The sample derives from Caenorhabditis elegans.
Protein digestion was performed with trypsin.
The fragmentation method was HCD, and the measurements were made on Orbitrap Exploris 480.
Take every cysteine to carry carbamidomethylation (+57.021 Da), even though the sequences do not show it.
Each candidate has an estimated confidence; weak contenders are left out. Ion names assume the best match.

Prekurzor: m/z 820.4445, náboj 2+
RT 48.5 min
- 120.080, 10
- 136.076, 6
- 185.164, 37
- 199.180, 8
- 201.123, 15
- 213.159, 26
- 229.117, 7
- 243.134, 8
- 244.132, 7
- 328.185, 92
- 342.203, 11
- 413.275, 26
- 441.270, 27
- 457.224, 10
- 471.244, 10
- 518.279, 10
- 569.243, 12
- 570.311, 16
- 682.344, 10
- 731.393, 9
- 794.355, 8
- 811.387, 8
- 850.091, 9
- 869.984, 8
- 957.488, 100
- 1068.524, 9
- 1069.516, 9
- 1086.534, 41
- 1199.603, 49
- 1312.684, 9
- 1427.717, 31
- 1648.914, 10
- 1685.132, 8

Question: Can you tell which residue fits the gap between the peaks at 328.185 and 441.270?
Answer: Gap 113.085: leucine or isoleucine (L/I), residue mass 113.084.

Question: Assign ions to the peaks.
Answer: y4 at 518.279 | y6 at 731.393 | y8 at 957.488 | y9 at 1086.534 | y10 at 1199.603 | y11 at 1312.684 | y12 at 1427.717 | b2 at 213.159 | b3 at 328.185 | b4 at 441.270 | y9-H2O at 1068.524 | y9-NH3 at 1069.516 | a2 at 185.164 | a4 at 413.275 | int DI-CO at 201.123 | int DI at 229.117 | int LE at 243.134 | int DIL at 342.203 | int DILE at 471.244

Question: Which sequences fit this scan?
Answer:
1. IVDILEPENVEIEK 0.99

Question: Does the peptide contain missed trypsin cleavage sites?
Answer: Zero.